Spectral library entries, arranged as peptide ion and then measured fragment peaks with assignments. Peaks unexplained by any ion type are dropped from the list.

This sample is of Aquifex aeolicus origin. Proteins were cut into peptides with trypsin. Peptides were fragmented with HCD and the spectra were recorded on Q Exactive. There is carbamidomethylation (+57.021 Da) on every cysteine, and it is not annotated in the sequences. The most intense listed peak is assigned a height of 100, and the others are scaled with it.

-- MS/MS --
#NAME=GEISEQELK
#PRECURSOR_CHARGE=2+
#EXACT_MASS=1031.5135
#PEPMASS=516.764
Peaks
159.08[30] a2
187.07[37] b2
260.20[19] y2
272.16[65] a3
300.15[5] b3
330.16[8] int(EIS)
345.14[6] int(SEQ)
371.23[7] y3-H2O
389.24[7] y3
474.18[10] int(SEQE)
499.28[11] y4-H2O
500.26[5] y4-NH3
646.33[13] y5
733.37[100] y6
846.46[48] y7
Probability correct: 0.99

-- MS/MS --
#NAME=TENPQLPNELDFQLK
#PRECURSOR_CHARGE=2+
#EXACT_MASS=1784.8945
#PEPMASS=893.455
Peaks
198.12[3] int(PQ-CO)
203.10[6] a2
226.12[28] int(PQ)
231.10[16] b2
244.09[2] int(EN)
260.20[3] y2
339.20[17] int(PQL)
340.16[11] int(NPQ)
345.14[11] b3
388.25[3] y3
442.19[2] b4
453.25[5] int(NPQL)
454.23[3] int(LPNE)
535.32[9] y4
552.29[3] y9++
553.22[5] b5-NH3
569.25[4] int(PNELD)
570.25[10] b5
608.83[2] y10++
650.35[6] y5
655.34[2] a6
665.33[3] b6-H2O
666.31[7] b6-NH3
683.33[11] b6
712.87[3] y12-NH3++
721.39[16] y12++
763.43[5] y6
780.39[5] b7
1006.52[3] y8
1085.56[3] y9-H2O
1086.54[5] y9-NH3
1103.57[100] y9
1216.66[21] y10
1327.69[3] y11-NH3
1344.72[3] y11
1441.77[16] y12
Probability correct: 0.99

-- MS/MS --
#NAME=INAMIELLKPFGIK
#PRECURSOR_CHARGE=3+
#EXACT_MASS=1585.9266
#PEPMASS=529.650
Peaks
200.14[10] a2
211.11[20] b2-NH3
228.13[43] b2
299.17[11] b3
302.15[8] int(PFG)
316.17[9] int(AMI)
317.13[48] int(NAM)
317.22[11] y3
356.22[17] int(IEL)
374.17[14] int(MIE)
413.18[7] b4-NH3
415.23[11] int(PFGI)
430.21[7] b4
445.21[13] int(AMIE)
458.31[13] y8++
513.82[10] y9-H2O++
522.82[25] y9++
561.34[100] y5
579.37[48] y10++
644.89[35] y11++
655.31[7] b6-NH3
680.41[41] y12++
689.44[58] y6
728.91[25] y13-NH3++
737.43[34] y13++
802.52[61] y7
915.60[59] y8
1026.63[9] y9-H2O
1044.64[84] y9
1157.73[51] y10
1288.76[12] y11
Probability correct: 0.99